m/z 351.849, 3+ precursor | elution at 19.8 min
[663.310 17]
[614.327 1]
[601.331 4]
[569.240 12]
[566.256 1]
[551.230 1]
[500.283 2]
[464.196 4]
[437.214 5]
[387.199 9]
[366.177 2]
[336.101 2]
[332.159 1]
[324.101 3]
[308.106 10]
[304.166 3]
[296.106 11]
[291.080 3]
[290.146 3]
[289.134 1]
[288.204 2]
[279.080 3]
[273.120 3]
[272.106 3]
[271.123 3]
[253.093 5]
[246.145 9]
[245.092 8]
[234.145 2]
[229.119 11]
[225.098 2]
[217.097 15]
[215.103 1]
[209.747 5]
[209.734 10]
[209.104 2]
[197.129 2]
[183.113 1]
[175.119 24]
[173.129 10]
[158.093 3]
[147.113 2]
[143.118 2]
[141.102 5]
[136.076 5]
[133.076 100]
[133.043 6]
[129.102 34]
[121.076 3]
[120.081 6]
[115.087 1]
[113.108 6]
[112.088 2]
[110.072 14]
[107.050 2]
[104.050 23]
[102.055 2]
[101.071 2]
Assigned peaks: 110.07 (immonium H), 112.09 (immonium R-NH3), 158.09 (y1-NH3), 173.13 (a2), 175.12 (y1), 183.11 (b2-H2O), 273.12 (y2-NH3), 290.15 (y2), 387.20 (y3), 500.28 (y4), 601.33 (y5)
Possible sequences:
  TVDHTIPDR: 99%
Formula: C44H72N14O16
Calculated monoisotopic mass: 1052.5251 Da
Cleavages seen: 5 of 8
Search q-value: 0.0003

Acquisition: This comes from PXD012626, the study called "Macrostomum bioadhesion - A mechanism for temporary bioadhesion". Taxonomy: Macrostomum lignano. The sample: strain: DV1; material: tail tissue; extract: deglycosylated. Protease used: trypsin. Instrument: Q Exactive, HCD.